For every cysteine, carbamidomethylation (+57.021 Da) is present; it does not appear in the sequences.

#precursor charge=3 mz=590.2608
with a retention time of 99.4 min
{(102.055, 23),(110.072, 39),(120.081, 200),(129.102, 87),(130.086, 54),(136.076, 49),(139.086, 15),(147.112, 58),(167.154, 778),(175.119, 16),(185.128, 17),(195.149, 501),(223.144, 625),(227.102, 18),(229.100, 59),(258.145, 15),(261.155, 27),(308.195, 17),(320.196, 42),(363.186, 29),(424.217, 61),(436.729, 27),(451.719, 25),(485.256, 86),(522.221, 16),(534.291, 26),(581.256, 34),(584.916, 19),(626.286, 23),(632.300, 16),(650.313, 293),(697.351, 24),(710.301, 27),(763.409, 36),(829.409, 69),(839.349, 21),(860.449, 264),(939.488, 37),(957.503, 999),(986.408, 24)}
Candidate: CLFN[-17.0265]HKFEESMSEK
Match confidence: low
Also possible: -
Annotated peaks: 120.081 [imm. F]; 129.102 [y1-H2O]; 147.112 [y1]; 130.086 [y1-NH3]; 110.072 [imm. H]; 581.256 [y5]; 363.186 [y3]; 710.301 [y6]; 986.408 [y8]; 102.055 [imm. E]; 626.286 [y10++]; 839.349 [y7]; 258.145 [y2-H2O]

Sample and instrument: Derived from Mus musculus. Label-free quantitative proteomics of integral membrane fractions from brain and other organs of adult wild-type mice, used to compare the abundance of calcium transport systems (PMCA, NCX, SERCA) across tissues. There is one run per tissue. Sample details: genotype: wild type; material: intestine; extract: integral membrane fraction (carbonate-extracted); time: adult. Protease for the digest: trypsin.